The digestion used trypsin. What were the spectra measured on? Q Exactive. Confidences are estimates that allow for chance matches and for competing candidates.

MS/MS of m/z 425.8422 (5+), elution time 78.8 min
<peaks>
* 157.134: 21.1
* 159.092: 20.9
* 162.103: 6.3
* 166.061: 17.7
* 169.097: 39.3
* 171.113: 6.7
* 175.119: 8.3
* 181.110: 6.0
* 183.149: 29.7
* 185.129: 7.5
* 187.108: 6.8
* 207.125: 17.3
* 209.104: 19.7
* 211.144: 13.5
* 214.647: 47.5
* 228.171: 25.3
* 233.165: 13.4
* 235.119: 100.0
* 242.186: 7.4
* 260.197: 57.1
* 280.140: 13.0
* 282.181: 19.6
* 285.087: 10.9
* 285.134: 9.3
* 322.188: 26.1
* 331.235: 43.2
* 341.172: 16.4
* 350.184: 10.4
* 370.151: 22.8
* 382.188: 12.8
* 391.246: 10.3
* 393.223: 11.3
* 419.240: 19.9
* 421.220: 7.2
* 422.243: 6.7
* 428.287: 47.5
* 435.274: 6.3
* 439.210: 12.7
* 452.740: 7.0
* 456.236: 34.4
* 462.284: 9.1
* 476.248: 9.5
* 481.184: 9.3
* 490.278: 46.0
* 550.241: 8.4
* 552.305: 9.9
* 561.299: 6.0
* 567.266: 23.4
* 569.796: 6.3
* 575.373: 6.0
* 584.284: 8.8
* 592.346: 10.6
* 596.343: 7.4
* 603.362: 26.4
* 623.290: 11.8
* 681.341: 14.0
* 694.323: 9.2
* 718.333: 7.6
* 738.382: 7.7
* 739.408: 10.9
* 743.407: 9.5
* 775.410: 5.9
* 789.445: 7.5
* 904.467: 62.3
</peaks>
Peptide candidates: {"VKPIAHAIWDPHFGQPAIK": "35%", "VKPIAHAIWDPHFGQPALK": "10%"}
Mass alone cannot separate the I and L versions.
Neutral mass: 2124.175 Da
Labelled peaks (top candidate): 159.092 = W immonium | 211.144 = b2-NH3 | 214.647 = y4²⁺ | 228.171 = b2 | 242.186 = y2-H2O | 260.197 = y2 | 280.140 = AHA internal | 282.181 = PIA internal | 322.188 = IAH internal | 331.235 = y3 | 382.188 = PHF internal | 393.223 = IAHA internal | 419.240 = PIAH internal | 422.243 = precursor-H2O⁵⁺ | 428.287 = y4 | 439.210 = PHFG internal | 490.278 = PIAHA internal | 567.266 = PHFGQ internal | 596.343 = y6-NH3 | 603.362 = PIAHAI internal | 743.407 = y7-NH3